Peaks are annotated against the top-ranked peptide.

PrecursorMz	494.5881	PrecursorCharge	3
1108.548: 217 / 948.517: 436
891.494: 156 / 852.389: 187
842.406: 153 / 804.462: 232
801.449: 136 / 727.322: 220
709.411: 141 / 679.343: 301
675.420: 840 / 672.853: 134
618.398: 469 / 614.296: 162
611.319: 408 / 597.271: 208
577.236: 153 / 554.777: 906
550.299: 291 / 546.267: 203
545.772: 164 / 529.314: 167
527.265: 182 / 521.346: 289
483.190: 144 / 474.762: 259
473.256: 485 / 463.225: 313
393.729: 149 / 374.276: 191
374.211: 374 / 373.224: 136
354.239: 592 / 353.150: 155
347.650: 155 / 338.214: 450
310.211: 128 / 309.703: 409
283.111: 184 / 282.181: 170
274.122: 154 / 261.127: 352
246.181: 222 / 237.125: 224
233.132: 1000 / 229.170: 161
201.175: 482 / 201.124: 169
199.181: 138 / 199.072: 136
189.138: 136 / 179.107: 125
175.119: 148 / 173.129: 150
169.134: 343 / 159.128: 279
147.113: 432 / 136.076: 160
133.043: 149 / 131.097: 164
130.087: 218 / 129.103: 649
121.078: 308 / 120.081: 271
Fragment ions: y1 at 147.113, y2 at 246.181, y3 at 374.276, y4 at 521.346, y5 at 618.398, y5^2 at 309.703, y6 at 675.420, y6^2 at 338.214, y7 at 804.462, y8 at 891.494, y9 at 948.517, y9^2 at 474.762, y10 at 1108.548, y10^2 at 554.777, y11^2 at 611.319, b2 at 261.127, b3 at 374.211, y1-H2O at 129.103, y1-NH3 at 130.087, y7-H2O^2 at 393.729, y10-H2O^2 at 545.772, y10-NH3^2 at 546.267, b3-CH4SO at 310.211, b5-CH4SO at 527.265, b6-CH4SO at 614.296, a2 at 233.132, prec-CH4SO^3 at 473.256, IC[Carbamidomethyl] internal at 274.122, PFK internal at 373.224, imm F at 120.081, imm C(cam) at 133.043
Hits: {"M[Oxidation]LIC[Carbamidomethyl]GSEGPFKVK": 0.99}
Modified residues: oxidation on M1 and carbamidomethylation on C4
Calculated mass: 1480.7418 Da
Precursor error: +0.4 ppm
Bonds covered: 11 of 12
Neutral mass: 1480.742 Da
Order not shown by the fragments: M1-L2

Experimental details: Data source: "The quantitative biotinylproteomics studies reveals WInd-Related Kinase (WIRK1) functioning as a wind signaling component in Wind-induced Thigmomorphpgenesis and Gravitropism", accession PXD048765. The sample was taken from Arabidopsis thaliana. Sample conditions: material: aerial parts; treatment: wind 4 m/s for 5 min; genotype: MKK1-TurboID transgenic. Instrument used: Orbitrap Fusion Lumos.